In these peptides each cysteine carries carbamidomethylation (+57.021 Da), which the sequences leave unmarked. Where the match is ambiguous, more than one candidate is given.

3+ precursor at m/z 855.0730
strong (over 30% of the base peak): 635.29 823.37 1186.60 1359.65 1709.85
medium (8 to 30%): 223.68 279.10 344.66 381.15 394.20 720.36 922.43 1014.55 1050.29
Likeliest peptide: HGADVHAVMSEATASTLLHPEMMK (60%)
Assignments:
ion	m/z
y5	635.29
y10	1186.60
b8++	394.20
b7++	344.66
b4	381.15

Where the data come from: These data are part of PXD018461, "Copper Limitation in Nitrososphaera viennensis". The sample material stems from Nitrososphaera viennensis EN76. Conditions of this sample: strain: EN76; material: cells; treatment: copper limitation (TETA chelator); time: 13 days; extract: TRIzol protein extract. Proteins were subjected to digestion with trypsin. Instrument for these spectra: Q Exactive Plus. Peaks come from MaxQuant's processed lists, in which most multiply charged fragments are given as 1+.